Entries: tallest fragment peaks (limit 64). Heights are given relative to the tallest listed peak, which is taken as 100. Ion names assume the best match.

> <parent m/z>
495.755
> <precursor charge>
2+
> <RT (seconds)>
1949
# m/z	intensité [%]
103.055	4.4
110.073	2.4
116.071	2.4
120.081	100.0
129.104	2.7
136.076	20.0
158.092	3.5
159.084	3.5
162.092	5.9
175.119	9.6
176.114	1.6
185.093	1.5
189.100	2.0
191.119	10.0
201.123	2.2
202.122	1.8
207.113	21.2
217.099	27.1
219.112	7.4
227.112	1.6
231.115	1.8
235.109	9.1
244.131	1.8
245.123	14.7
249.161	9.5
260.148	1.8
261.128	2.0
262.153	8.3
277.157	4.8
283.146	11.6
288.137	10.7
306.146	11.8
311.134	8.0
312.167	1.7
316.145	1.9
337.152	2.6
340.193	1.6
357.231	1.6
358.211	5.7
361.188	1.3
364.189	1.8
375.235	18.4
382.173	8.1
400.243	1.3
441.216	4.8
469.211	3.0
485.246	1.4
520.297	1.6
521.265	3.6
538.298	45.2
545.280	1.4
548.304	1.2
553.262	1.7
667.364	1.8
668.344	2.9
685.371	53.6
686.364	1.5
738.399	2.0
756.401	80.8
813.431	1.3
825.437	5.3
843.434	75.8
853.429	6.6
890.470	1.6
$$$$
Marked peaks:
mz,ion
120.08,imm. F
136.08,imm. Y
158.09,y1-NH3
175.12,y1
191.12,internal AF-CO
201.12,internal IS
207.11,a2
217.10,b2-H2O
219.11,internal AF
235.11,b2
245.12,y2-NH3
249.16,internal YI-CO
262.15,y2
277.16,internal YI
288.14,b3-H2O
306.15,b3
357.23,y3-H2O
358.21,y3-NH3
364.19,internal YIS
375.24,y3
382.17,internal AFY
469.21,internal SAFY
520.30,y4-H2O
521.27,y4-NH3
538.30,y4
667.36,y5-H2O
668.34,y5-NH3
685.37,y5
738.40,y6-H2O
756.40,y6
825.44,y7-H2O
843.43,y7
Best match: FSAFYISR - 99%
Mods: none
Chemical formula: C48H67N11O12
Explained intensity: 87%
Protein match: Isoform 2 of Triosephosphate isomerase (TPI1, P00939-2)
Precursor neutral mass: 989.495 Da

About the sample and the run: The sample derives from Oryctolagus cuniculus cuniculus. Sample details: strain: paternal line R; material: spermatozoa. Digested with trypsin. Spectra were acquired on TripleTOF 5600.